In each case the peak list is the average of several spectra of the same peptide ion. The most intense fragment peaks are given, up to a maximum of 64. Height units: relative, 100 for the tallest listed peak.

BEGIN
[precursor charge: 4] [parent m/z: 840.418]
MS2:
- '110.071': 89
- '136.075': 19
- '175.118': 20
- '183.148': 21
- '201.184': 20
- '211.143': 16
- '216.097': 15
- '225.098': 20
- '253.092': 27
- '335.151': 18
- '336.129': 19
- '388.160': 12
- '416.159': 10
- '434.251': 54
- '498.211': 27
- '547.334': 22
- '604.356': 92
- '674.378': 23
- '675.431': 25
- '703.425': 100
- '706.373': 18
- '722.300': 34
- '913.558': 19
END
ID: (itraq8)-ELGVPIVM(ox)HDYLTGGFTANTSLSHYC(cam)R
Confidence: good
Alternative assignments: none in contention
Modified residues: an iTRAQ 8-plex tag on the N-terminus, oxidation on M8 and carbamidomethylation on C26
Molecular formula: C141[13C]7H228N39[15N]O45S2
Bond coverage: 10 of 26
Organism: Arabidopsis thaliana
Explained peaks: 703.425 [b4], 604.356 [b3], 110.071 [H immonium], 434.251 [b1], 722.300 [y5], 498.211 [y3], 253.092 [int. HD], 675.431 [a4], 547.334 [b2], 183.148 [int. PI-CO], 225.098 [int. SH], 175.118 [y1], 136.075 [Y immonium], 913.558 [b6], 706.373 [b10(2+)], 335.151 [y2], 211.143 [int. PI], 216.097 [int. NT], 388.160 [int. SHY], 416.159 [int. HDY]

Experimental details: The specimen is from Arabidopsis thaliana. The fragments were produced by HCD.